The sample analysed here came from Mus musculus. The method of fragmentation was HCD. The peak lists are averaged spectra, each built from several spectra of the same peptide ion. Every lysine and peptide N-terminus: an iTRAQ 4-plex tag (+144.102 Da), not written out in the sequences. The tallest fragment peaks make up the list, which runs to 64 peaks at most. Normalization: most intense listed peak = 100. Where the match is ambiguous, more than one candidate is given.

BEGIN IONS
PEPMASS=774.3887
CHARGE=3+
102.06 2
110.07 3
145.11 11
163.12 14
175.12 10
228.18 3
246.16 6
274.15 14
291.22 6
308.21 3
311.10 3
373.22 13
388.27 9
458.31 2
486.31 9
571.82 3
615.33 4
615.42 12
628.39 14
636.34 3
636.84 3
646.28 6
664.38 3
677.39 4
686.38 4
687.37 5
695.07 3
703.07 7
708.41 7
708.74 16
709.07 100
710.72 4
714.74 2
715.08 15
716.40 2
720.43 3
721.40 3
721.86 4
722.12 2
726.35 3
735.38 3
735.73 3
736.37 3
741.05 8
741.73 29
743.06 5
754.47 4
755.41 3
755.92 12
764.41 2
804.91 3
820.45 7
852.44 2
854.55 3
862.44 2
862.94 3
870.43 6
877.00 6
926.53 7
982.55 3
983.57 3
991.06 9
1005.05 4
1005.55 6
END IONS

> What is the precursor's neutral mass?
(m/z − 1.00728) × 3 = 2320.144 Da.

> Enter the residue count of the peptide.
The peptide has 16 residues.

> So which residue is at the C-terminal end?
Arginine (R)

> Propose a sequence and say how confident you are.
EVIEAS[Phospho]DKEGLS[Phospho]PAKR [99%]

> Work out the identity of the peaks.
E immonium 102.06, whole tag 145.11, y1 175.12, a1 246.16, b1 274.15, y4^2+ 308.21, b2 373.22, a3 458.31, b3 486.31, b8-H3PO4^2+ 571.82, y9-H3PO4^2+ 628.39, b9-H3PO4^2+ 636.34, b9-H3PO4^2+ 13C 636.84, b5 686.38, precursor-H3PO4^3+ 741.73, b6-H3PO4 755.41, b7-H3PO4 870.43, y8-H3PO4 983.57

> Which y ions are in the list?
y1 and y4.

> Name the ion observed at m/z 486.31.
Peak at m/z 486.31, assigned b3: the first 3 residues (EVI), charge 1+.

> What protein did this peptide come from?
Serine/threonine-protein kinase PRP4 homolog (Prp4k, Q61136), residues 83 to 98.

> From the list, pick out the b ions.
b1, b2, b3 and b5.